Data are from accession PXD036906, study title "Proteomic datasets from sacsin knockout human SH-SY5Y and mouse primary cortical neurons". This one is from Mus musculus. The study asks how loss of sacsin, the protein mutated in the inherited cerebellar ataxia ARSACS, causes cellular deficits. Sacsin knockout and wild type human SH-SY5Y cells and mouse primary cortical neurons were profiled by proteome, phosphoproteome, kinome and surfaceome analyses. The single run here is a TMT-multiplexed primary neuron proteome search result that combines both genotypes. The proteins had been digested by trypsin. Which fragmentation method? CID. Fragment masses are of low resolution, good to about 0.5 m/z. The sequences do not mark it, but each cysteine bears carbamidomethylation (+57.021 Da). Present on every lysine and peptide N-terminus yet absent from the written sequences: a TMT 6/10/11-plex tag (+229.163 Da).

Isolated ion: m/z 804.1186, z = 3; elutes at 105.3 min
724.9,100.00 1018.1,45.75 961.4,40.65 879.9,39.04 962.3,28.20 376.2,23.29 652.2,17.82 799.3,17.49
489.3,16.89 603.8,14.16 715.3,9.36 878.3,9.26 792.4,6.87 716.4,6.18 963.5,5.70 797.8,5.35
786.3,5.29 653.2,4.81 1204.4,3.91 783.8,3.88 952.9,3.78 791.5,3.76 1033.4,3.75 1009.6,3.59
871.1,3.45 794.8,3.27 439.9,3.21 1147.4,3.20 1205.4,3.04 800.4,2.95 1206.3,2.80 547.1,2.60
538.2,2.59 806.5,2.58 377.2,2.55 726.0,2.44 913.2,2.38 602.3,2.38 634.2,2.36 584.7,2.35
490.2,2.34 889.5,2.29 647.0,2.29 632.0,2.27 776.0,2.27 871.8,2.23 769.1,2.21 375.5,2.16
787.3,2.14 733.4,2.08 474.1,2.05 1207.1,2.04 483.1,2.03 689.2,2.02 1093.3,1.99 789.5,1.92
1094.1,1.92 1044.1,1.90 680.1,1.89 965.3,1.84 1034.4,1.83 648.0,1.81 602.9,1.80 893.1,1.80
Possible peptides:
1. TLSAIYSQLGNAYFYLK [99%]
Formula: C109[13C]8H178N22[15N]2O30 | Theoretical neutral mass: 2409.3350 Da | Precursor mass error: -0.4 ppm | Intensity explained: 73% | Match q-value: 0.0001 | Protein: G-protein-signaling modulator 1 (Gpsm1, Q6IR34) | Protein's organism: Mus musculus | Measured neutral mass: 2409.334 Da | Order not shown by the fragments: T1-A4
Peaks accounted for:
376.2,y1
377.2,y1 13C
489.3,y2
490.2,y2 13C
547.1,b8^2
602.3,b4
603.8,b9^2
634.2,y3-H2O
652.2,y3
653.2,y3 13C
689.2,b11^2
715.3,b5
724.9,b12^2
799.3,y4
800.4,y4 13C
878.3,b6
879.9,b14^2
961.4,b15^2
965.3,b7
1018.1,b16^2
1033.4,y6
1034.4,y6 13C
1147.4,y7
1204.4,y8
1205.4,y8 13C